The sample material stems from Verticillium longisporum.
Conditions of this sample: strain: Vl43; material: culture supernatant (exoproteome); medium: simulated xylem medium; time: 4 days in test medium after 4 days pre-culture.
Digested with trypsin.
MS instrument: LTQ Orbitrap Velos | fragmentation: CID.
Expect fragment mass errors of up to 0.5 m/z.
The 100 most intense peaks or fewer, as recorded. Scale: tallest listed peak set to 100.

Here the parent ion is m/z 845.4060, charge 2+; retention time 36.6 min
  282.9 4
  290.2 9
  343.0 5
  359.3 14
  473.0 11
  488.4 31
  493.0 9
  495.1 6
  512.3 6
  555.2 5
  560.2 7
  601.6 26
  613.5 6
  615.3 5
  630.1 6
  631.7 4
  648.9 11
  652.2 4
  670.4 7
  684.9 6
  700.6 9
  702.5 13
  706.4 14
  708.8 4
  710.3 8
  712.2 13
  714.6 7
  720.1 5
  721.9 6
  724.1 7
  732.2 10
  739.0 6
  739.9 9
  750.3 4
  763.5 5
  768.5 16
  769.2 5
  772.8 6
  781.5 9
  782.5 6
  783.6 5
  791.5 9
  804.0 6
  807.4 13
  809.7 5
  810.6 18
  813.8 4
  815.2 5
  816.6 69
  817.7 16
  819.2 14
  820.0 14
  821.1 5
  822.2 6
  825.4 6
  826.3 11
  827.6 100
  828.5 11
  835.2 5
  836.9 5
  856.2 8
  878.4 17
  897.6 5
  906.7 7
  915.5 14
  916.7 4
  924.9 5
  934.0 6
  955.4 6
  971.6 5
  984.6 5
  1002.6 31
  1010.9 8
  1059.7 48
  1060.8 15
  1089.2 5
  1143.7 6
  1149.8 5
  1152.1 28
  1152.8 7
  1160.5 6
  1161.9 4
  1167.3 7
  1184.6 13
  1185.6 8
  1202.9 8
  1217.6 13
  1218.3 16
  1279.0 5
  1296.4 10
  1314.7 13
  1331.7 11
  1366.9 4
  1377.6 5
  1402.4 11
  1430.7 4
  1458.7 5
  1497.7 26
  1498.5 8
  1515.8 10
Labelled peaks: 488.4 -> y4+, 601.6 -> y5+, 702.5 -> y6+, 816.6 -> y7+, 915.5 -> y8+, 1002.6 -> y9+, 1059.7 -> y10+, 1217.6 -> y12+, 724.1 -> y14++, 781.5 -> y15++, 1515.8 -> b16+, 897.6 -> y8-H2O+, 984.6 -> y9-H2O+, 493.0 -> y9-H2O++, 1143.7 -> y11-NH3+, 512.3 -> b6-H2O+, 670.4 -> b8-H2O+, 971.6 -> b11-NH3+, 1184.6 -> b13-H2O+, 1497.7 -> b16-H2O+, 359.3 -> y3+ or b4+, 1314.7 -> y13-NH3+ or b14-NH3+, 1331.7 -> y13+ or b14+, 817.7 -> y7+ isotope, 1060.8 -> y10+ isotope, 1498.5 -> b16-H2O+ isotope
Suggested sequence: GADDNGTGSVNTLEALR
Match confidence: firm
Alternatives: none close
Mods: none | Elemental formula: C67H112N22O29 | Error: +0.5 ppm | Share of listed intensity explained: 39% | Bonds covered: 11 of 16 | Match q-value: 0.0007 | Specificity: one end was not made by the enzyme | Order taken from the database: G1-A2, D4-N5, G6-T7, E14-L16